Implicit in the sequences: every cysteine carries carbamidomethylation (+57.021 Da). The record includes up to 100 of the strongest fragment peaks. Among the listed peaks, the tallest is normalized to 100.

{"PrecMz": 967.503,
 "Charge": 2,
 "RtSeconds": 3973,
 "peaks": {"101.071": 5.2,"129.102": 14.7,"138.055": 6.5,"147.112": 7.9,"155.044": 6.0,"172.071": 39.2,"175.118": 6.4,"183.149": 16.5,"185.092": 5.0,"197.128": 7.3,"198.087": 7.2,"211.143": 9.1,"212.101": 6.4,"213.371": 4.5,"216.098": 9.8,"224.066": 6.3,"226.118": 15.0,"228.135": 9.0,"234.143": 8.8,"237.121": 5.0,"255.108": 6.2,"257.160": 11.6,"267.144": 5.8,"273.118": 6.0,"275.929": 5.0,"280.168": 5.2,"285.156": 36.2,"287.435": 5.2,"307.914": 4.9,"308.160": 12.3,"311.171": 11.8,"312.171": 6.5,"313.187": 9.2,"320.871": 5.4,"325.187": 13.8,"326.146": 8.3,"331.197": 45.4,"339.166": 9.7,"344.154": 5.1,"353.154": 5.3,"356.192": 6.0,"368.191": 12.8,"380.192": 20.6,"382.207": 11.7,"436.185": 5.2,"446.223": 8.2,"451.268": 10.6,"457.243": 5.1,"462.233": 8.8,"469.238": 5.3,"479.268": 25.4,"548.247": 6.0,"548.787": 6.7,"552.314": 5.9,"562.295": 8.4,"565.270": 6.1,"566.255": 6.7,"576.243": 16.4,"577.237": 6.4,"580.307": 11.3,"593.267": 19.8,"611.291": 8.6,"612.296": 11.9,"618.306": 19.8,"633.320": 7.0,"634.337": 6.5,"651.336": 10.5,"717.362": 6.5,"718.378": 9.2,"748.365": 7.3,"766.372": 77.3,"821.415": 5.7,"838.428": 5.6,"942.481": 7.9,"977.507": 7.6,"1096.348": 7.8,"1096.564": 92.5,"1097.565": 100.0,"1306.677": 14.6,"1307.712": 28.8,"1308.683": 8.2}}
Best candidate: GNLAGTNPIPGPQVTADPSK, probability 99%
Chemical formula: C83H136N24O29 | Intensity explained: 52% | Bond coverage: 11 of 19 | Precursor neutral mass: 1932.991 Da | Stretches of unproven order: G1-N2, G5-N7, P8-I9, P10-G11, P12-V14, T15-A16
Labelled peaks:
m/z 101.071: Imm-Q
m/z 129.102: y(1)-H2O+
m/z 147.112: y(1)+
m/z 155.044: b(2)-NH3+
m/z 172.071: b(2)+
m/z 234.143: y(2)+
m/z 255.108: internal GTN-H2O
m/z 257.160: a(3)+
m/z 267.144: b(3)-H2O+
m/z 273.118: internal GTN
m/z 285.156: b(3)+
m/z 313.187: y(3)-H2O+
m/z 325.187: internal NPI
m/z 331.197: y(3)+
m/z 339.166: b(4)-NH3+
m/z 344.154: internal AGTN
m/z 356.192: b(4)+
m/z 380.192: internal PGPQ
m/z 382.207: internal GPQV
m/z 446.223: y(4)+
m/z 548.787: y(11)++
m/z 580.307: internal PGPQVT
m/z 612.296: internal PQVTAD
m/z 618.306: y(6)+
m/z 821.415: b(9)-NH3+
m/z 838.428: b(9)+
m/z 942.481: y(9)+
m/z 1096.564: y(11)+
m/z 1097.565: y(11)+ isotope
m/z 1306.677: y(13)+

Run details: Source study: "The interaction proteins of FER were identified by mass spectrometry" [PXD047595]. Species: Arabidopsis thaliana. Bead-bound IP proteins denatured in GdmCl, filter-aided (10 kDa) trypsin digestion, C18 StageTip desalting; nano-LC C18 90 min gradient on Q Exactive Plus, top-20 DDA HCD. Recorded for this sample: genotype: FER-GFP transgenic; treatment: FER-GFP pull-down. The peptides result from digestion with trypsin. Instrument and fragmentation method: Q Exactive Plus, HCD.